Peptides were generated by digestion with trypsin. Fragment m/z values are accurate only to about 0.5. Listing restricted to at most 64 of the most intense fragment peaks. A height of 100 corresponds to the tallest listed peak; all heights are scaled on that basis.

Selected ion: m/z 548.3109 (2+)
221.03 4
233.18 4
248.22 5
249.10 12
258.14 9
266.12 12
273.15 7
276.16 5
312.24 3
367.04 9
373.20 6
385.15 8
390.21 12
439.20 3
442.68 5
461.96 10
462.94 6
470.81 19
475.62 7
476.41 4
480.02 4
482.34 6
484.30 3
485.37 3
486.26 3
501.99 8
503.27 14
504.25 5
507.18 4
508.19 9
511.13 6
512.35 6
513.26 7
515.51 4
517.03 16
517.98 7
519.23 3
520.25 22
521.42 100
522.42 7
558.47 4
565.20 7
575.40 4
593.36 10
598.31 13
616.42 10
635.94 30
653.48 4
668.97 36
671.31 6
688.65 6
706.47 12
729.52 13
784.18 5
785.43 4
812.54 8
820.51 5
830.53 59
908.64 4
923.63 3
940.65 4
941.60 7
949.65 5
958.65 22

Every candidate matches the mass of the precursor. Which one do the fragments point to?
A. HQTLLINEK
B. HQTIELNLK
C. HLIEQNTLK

Chosen: A (HQTLLINEK).

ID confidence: 99%
Annotation: 276.16 -> y2, 390.21 -> y3, 503.27 -> y4, 616.42 -> y5, 729.52 -> y6, 830.53 -> y7, 958.65 -> y8, 266.12 -> b2, 593.36 -> b5, 706.47 -> b6, 820.51 -> b7, 949.65 -> b8, 258.14 -> y2-H2O, 373.20 -> y3-NH3, 485.37 -> y4-H2O, 598.31 -> y5-H2O, 812.54 -> y7-H2O, 940.65 -> y8-H2O, 941.60 -> y8-NH3, 470.81 -> y8-H2O²⁺, 248.22 -> b2-H2O, 249.10 -> b2-NH3, 575.40 -> b5-H2O, 504.25 -> y4 iso1